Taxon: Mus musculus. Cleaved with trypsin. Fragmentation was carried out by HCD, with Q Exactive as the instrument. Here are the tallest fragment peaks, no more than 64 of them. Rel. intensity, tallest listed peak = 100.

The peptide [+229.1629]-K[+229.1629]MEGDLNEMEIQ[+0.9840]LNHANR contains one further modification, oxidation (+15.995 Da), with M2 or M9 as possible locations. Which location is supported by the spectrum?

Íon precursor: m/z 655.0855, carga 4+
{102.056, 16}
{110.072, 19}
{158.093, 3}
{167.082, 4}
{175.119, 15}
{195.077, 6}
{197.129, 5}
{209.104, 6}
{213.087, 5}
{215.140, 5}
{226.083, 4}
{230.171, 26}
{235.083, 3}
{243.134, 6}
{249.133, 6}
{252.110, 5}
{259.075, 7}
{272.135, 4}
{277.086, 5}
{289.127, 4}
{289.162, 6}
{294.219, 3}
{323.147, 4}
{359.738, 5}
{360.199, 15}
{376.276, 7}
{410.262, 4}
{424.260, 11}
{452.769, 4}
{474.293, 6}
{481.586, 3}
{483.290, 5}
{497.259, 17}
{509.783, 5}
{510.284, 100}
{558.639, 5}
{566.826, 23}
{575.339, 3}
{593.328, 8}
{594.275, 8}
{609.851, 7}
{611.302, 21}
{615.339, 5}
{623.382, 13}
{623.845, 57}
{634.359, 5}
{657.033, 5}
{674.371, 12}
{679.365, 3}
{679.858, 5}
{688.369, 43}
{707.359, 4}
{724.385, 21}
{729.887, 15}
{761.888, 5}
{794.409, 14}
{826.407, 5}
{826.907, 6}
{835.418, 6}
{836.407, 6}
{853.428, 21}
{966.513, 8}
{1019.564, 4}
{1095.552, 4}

It is M9, and not M2, that fits b5^2 at 510.284, b7^2 at 623.845 and b8^2 at 688.369. M9 carries the modification: [+229.1629]-K[+229.1629]MEGDLNEM[+15.9949]EIQ[+0.9840]LNHANR.

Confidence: very high, 99%
Assignments:
175.119,y1
289.162,y2
360.199,y3
497.259,y4
249.133,y4^2
611.302,y5
724.385,y6
853.428,y7
966.513,y8
1095.552,y9
294.219,b1^2
359.738,b2^2
424.260,b3^2
452.769,b4^2
1019.564,b5
510.284,b5^2
566.826,b6^2
623.845,b7^2
688.369,b8^2
761.888,b9^2
826.407,b10^2
158.093,y1-NH3
272.135,y2-NH3
594.275,y5-NH3
707.359,y6-NH3
836.407,y7-NH3
615.339,b7-NH3^2
679.365,b8-H2O^2
679.858,b8-NH3^2
209.104,internal-HA
215.140,internal-EI-CO
243.134,internal-EI
252.110,internal-NH
259.075,internal-EM[+15.9949]-H2O
277.086,internal-EM[+15.9949]
323.147,internal-NHA
102.056,Imm-E
110.072,Imm-H
230.171,intact tag
826.907,b10^2+i